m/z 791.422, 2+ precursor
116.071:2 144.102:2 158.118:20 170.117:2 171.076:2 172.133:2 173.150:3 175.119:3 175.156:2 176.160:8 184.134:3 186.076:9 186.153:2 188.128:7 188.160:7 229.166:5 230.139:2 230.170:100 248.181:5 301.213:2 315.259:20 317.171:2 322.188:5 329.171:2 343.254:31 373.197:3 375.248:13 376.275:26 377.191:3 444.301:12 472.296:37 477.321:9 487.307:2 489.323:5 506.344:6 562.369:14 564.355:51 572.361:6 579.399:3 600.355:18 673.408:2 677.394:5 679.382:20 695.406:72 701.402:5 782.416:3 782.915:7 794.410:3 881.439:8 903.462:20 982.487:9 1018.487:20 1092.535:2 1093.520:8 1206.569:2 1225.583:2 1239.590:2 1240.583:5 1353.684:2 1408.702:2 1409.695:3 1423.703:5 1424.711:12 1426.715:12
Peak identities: y1 +K(+229.16) = 376.275, y2 +T = 477.321, y3 +S = 564.355, y4 +D = 679.382, y5 +D = 794.410, y6 +S = 881.439, y7 +T = 982.487, y9 +EQ = 1239.590, b1 +(+229.16)-L = 343.254, b2 +E = 472.296, b3 +Q = 600.355, b4 +T = 701.402, b6 +SD = 903.462, b7 +D = 1018.487, b9 +ST = 1206.569, y8-18 = 1092.535, y8-17 = 1093.520, a1 = 315.259, a2 = 444.301, a3 = 572.361, a4 = 673.408, prec-18^2 = 782.416, prec-17^2 = 782.915, cleaved tag = 230.170
Call: (+229.16)-LEQTSDDSTK(+229.16) (prob. 99%)
PTMs: a TMT 6/10/11-plex tag on the N-terminus and a TMT 6/10/11-plex tag on K10; Formula: C60[13C]8H114N14[15N]2O26; Calculated monoisotopic mass: 1580.8299 Da; Bond coverage: 9 of 9; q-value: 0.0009; Neutral mass: 1580.829 Da

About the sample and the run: Taxonomy: Mus musculus. Recorded for this sample: strain: C57BL/6 background; material: tibialis anterior muscle; health: mixed: healthy and Duchenne muscular dystrophy models; time: 16 weeks of age; multiplexed genotypes: wild type, mdx, mdx52 (3 mice each); fraction: IEF fraction 14. Protease for the digest: trypsin. Fragment spectra were generated by HCD and measured on Q Exactive.